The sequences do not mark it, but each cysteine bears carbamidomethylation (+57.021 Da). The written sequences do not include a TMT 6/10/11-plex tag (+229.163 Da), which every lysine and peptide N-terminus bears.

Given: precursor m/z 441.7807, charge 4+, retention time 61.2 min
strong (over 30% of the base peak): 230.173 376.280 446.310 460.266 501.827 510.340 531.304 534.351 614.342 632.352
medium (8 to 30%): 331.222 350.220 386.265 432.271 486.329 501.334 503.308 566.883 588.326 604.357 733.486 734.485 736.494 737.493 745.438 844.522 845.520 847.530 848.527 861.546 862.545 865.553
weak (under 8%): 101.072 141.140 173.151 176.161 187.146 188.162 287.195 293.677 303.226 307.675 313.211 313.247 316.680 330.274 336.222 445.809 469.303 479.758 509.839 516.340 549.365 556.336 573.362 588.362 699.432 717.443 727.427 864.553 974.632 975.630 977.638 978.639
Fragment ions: {"b3": 531.304, "b2": 460.266, "b4": 632.352, "whole tag": 230.173, "y5++": 510.340, "y4++": 446.310, "b4-H2O": 614.342, "y3": 534.351, "y1": 376.280, "y5-NH3++": 501.827, "a4": 604.357, "a3": 503.308, "y6++": 566.883, "b1": 331.222, "QK internal": 486.329, "a2": 432.271, "y5-H2O++": 501.334, "b5": 745.438, "Q immonium": 101.072, "b5-H2O": 727.427, "a1": 303.226, "y9++": 717.443, "y3-H2O": 516.340, "QKS internal": 573.362}
Candidates, best first:
1. TEATLQKSAK (0.99)
Error: +9.9 ppm | Matched intensity: 76% | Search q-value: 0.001 | Protein: Putative cell wall binding repeat 2-containing protein (Dhaf_4483, B8FWI6)

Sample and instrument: The biological source of the sample is Desulfitobacterium hafniense DCB-2. For digestion, trypsin was used. Acquired on Orbitrap Fusion Lumos with HCD.